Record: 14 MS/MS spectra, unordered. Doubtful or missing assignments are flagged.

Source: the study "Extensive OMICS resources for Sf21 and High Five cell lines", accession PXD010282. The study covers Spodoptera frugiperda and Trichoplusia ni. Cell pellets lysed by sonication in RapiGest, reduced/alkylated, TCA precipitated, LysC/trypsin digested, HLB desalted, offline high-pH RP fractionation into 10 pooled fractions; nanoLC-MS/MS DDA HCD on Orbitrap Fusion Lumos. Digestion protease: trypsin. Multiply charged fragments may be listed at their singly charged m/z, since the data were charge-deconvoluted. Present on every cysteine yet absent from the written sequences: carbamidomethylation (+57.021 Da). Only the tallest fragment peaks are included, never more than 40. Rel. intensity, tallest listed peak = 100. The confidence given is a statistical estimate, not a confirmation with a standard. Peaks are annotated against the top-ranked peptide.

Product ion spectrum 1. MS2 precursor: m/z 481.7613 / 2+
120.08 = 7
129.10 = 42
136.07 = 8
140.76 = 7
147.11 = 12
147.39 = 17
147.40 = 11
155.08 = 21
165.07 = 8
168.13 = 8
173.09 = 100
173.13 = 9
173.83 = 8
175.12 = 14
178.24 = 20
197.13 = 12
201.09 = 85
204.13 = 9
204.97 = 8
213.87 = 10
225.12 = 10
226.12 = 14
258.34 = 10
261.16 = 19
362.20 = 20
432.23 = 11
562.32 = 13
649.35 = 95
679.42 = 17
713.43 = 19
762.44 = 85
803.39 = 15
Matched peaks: 147.11 = y1 +K; 261.16 = y2 +N; 362.20 = y3 +T; 562.32 = y5 +SI; 649.35 = y6 +S; 762.44 = y7 +L; 201.09 = b2 +AE; 129.10 = y1-H2O; 173.09 = a2
Proposed peptides: {"AELSSITNK": "95%"}
Mods: none | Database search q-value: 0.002 | Protein match: phosphatidylinositol-3,4-bisphosphate 4-phosphatase (LOC113508359, A0A7E5X1S8) | Location: 510-518 | Measured neutral mass: 961.508 Da

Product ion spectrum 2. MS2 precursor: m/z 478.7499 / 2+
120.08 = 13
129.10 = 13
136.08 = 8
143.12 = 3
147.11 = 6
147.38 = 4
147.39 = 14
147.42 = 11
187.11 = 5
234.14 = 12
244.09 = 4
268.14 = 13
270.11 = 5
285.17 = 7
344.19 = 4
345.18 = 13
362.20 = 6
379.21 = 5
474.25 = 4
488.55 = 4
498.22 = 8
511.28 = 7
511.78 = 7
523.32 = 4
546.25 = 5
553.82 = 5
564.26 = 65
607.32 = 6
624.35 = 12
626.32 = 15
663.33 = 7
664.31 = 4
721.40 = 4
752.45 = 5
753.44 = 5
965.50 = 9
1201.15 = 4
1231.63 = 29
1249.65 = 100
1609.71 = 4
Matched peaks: no assignments
Proposed peptides: unassigned
Measured neutral mass: 955.485 Da

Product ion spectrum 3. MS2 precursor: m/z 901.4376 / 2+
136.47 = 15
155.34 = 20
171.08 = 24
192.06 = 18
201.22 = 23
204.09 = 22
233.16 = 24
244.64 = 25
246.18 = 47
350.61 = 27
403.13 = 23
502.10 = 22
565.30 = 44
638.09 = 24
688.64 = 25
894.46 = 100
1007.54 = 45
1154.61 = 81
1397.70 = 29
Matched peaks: no assignments
Proposed peptides: no confident match
Measured neutral mass: 1800.861 Da

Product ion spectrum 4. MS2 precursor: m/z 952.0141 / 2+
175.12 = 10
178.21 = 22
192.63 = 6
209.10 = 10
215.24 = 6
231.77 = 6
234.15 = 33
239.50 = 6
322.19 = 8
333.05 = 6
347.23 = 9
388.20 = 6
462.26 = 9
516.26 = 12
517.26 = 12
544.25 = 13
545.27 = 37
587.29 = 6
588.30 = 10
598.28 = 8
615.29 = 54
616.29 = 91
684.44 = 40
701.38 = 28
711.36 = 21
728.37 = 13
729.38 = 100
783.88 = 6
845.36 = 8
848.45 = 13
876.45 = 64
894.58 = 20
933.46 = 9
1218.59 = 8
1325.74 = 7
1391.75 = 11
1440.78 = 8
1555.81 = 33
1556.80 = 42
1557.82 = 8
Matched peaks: no assignments
Proposed peptides: not identified
Measured neutral mass: 1902.014 Da

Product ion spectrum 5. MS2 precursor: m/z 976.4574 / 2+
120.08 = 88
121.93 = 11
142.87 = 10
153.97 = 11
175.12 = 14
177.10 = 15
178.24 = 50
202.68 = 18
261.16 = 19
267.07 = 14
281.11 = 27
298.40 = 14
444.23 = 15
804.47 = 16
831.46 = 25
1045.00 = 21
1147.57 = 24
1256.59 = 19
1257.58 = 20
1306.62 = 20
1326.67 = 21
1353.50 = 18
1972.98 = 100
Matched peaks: no assignments
Proposed peptides: unknown
Measured neutral mass: 1950.900 Da

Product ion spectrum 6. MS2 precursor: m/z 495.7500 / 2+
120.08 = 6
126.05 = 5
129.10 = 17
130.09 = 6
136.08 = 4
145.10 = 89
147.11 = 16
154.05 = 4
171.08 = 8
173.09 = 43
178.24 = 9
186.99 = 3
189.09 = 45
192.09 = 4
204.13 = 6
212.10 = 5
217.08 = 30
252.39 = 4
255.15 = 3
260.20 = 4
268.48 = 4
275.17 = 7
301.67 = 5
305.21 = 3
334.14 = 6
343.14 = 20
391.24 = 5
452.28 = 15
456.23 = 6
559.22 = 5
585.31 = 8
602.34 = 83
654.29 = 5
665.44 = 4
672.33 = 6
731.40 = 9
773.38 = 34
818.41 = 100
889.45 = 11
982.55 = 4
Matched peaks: 147.11 = y1 +K; 260.20 = y2 +L; 391.24 = y3 +M; 602.34 = y5 +PN; 301.67 = y5^2+; 818.41 = y7 +SE; 889.45 = y8 +A; 173.09 = b2 +TA; 129.10 = y1-H2O; 130.09 = y1-NH3; 585.31 = y5-NH3; 145.10 = a2; 189.09 = int(SE-CO); 212.10 = int(PN); 217.08 = int(SE); 343.14 = int(PNM); 456.23 = int(PNML)
Proposed peptides: {"TASEPNMLK": "95%"}
Mods: none | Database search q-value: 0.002 | Measured neutral mass: 989.485 Da

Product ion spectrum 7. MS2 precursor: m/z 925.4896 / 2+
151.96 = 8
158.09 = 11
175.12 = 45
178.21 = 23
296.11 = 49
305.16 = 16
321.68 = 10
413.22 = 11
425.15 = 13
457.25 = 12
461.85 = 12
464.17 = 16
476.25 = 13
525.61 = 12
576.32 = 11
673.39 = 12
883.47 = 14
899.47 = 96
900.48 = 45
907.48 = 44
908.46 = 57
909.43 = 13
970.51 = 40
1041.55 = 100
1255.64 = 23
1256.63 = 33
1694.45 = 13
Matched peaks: no assignments
Proposed peptides: none found
Measured neutral mass: 1848.965 Da

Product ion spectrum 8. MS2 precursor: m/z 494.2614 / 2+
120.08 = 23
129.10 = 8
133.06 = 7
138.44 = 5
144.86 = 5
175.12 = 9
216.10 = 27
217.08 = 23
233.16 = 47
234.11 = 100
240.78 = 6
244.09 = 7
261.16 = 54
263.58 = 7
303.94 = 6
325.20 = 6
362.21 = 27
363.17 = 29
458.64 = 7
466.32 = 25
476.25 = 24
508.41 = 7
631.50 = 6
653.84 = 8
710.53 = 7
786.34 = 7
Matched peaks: no assignments
Proposed peptides: unassigned
Measured neutral mass: 986.508 Da

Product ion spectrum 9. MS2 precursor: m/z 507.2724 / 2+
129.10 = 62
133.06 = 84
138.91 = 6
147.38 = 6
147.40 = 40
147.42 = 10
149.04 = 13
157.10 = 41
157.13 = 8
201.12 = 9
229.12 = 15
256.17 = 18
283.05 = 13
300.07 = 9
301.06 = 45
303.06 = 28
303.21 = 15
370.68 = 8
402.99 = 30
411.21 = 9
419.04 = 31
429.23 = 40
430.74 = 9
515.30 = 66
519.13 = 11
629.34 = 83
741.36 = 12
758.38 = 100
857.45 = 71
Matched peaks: no assignments
Proposed peptides: no confident match
Measured neutral mass: 1012.530 Da

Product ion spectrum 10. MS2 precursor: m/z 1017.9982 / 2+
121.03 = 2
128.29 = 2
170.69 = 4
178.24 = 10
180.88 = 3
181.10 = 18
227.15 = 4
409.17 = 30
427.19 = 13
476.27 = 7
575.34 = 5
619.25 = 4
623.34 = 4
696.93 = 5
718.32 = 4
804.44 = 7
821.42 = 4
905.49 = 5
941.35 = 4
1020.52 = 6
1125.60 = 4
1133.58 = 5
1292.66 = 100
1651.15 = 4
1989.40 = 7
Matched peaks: no assignments
Proposed peptides: unknown
Measured neutral mass: 2033.982 Da

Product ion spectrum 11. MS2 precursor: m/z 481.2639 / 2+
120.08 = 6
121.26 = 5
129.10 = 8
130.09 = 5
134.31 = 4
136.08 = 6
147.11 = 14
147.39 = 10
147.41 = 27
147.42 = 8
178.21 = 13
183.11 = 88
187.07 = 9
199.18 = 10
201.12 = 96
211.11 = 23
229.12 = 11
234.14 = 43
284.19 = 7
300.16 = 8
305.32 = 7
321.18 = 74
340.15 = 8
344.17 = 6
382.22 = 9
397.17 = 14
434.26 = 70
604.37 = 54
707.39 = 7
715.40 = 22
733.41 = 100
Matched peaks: 147.11 = y1 +K; 234.14 = y2 +S; 321.18 = y3 +S; 434.26 = y4 +L; 604.37 = y6 +GI; 733.41 = y7 +E; 229.12 = b2 +EV; 129.10 = y1-H2O; 130.09 = y1-NH3; 715.40 = y7-H2O; 211.11 = b2-H2O; 340.15 = b3-H2O; 397.17 = b4-H2O; 201.12 = a2; 187.07 = int(EG); 300.16 = int(EGI)
Proposed peptides: {"EVEGILSSK": "99%"}
Mods: none | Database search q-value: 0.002 | Protein match: Glycerate kinase (LOC113495301, A0A7E5VNB4) | Location: 68-76 | Measured neutral mass: 960.513 Da

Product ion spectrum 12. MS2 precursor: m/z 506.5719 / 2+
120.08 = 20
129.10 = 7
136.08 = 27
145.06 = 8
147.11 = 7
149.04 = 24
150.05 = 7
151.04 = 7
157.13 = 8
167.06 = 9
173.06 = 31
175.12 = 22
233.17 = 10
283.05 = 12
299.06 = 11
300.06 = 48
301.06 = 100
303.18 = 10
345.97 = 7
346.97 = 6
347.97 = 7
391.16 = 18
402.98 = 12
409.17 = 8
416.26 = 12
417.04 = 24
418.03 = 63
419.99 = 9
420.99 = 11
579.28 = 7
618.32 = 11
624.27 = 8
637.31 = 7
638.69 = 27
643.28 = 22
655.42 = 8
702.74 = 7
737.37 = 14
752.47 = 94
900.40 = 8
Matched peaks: no assignments
Proposed peptides: no peptide assigned
Measured neutral mass: 1011.129 Da

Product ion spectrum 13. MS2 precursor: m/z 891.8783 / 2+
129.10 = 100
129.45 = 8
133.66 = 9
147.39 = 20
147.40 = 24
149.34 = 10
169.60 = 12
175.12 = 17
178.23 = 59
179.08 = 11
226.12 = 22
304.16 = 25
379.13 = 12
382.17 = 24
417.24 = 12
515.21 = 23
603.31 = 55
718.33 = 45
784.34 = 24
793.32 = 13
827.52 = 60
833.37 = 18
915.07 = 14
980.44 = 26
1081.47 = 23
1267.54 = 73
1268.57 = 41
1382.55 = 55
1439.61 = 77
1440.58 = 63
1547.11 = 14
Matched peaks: no assignments
Proposed peptides: unassigned
Measured neutral mass: 1781.742 Da

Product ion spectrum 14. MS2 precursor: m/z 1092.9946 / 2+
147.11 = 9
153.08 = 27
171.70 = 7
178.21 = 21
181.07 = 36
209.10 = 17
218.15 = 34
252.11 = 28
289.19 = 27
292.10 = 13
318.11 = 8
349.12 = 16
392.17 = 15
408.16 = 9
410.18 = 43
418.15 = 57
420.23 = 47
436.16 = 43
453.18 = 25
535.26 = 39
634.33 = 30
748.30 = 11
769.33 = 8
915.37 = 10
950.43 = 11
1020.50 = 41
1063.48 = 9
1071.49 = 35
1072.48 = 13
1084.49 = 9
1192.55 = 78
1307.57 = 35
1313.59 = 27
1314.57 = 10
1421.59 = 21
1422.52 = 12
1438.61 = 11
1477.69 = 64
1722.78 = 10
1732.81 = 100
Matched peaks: no assignments
Proposed peptides: unidentified
Measured neutral mass: 2183.975 Da